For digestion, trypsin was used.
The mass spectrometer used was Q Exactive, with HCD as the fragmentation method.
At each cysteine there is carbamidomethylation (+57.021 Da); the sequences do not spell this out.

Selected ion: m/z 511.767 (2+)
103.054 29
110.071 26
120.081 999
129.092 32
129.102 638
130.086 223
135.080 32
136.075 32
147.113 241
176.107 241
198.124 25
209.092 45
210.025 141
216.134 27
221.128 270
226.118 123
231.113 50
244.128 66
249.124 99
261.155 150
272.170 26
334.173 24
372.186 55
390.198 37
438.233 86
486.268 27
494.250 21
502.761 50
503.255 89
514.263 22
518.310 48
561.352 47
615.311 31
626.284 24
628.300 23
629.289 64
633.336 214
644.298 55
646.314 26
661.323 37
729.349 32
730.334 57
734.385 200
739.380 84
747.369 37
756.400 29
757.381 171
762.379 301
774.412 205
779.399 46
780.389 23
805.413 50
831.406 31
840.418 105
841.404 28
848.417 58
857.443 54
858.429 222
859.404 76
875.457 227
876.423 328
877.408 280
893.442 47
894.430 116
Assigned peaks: 147.113 is y1, 261.155 is y2, 390.198 is y3, 661.323 is y5, 774.412 is y6, 875.457 is y7, 438.233 is y7(2+), 249.124 is b2, 518.310 is b4, 633.336 is b5, 762.379 is b6, 876.423 is b7, 129.102 is y1-18, 130.086 is y1-17, 244.128 is y2-17, 372.186 is y3-18, 644.298 is y5-17, 756.400 is y6-18, 757.381 is y6-17, 857.443 is y7-18, 858.429 is y7-17, 231.113 is b2-18, 221.128 is a2, 734.385 is a6, 502.761 is prec-18(2+), 503.255 is prec-17(2+), 486.268 is int(TLRD), 514.263 is int(LRDE), 120.081 is immonium F
Peptide call: FTLRDENK
Probability correct: 99%
Also possible: none in contention
Calculated monoisotopic mass: 1021.5193 Da | Intensity explained: 71% | Cleavages seen: 7 of 7 | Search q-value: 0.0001 | Neutral mass: 1021.519 Da | Order taken from the database: none